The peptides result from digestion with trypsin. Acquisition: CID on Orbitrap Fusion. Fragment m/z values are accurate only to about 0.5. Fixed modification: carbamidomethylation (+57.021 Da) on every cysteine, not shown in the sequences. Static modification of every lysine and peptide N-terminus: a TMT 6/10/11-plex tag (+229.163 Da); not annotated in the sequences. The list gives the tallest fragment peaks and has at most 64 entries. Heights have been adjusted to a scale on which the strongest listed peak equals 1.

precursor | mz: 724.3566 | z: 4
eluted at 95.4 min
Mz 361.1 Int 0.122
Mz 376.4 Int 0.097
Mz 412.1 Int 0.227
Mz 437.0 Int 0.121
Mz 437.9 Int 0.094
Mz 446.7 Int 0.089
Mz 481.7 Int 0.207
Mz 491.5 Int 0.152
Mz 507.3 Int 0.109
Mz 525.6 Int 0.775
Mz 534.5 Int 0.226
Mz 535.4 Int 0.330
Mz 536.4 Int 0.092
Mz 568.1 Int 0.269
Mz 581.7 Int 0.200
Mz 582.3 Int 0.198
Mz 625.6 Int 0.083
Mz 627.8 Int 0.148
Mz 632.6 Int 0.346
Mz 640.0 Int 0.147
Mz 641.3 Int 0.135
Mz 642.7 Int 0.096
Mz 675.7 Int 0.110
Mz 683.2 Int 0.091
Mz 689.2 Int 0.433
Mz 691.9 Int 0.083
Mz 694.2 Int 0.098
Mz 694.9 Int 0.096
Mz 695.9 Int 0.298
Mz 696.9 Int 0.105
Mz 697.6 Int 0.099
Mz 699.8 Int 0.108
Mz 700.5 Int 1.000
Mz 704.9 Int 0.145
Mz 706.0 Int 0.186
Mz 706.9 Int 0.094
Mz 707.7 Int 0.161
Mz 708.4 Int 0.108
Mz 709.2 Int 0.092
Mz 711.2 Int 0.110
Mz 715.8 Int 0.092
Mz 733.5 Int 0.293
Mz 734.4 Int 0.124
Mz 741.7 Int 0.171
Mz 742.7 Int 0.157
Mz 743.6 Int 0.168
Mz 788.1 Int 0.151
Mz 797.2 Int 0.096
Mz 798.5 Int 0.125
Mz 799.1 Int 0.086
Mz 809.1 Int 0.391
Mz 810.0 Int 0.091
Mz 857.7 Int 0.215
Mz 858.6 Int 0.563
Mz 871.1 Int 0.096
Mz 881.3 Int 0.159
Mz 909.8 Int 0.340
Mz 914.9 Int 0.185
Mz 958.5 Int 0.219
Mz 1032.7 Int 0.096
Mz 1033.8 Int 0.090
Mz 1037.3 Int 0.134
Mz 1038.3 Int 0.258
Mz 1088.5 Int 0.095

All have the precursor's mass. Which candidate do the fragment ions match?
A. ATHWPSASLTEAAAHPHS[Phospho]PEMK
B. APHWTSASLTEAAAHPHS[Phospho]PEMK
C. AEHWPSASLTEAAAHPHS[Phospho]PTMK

B, that is, APHWTSASLTEAAAHPHS[Phospho]PEMK.

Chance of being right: 99%
Fragment ions:
* 376.4 = y1
* 412.1 = b5^2+
* 507.3 = y2
* 534.5 = b8^2+
* 535.4 = b3
* 536.4 = b3 iso1
* 706.0 = b11^2+
* 733.5 = y4
* 734.4 = y4 iso1
* 741.7 = b12^2+
* 809.1 = y13-98^2+
* 881.3 = b15^2+
* 1032.7 = b18-98^2+
* 1037.3 = y17^2+ or y6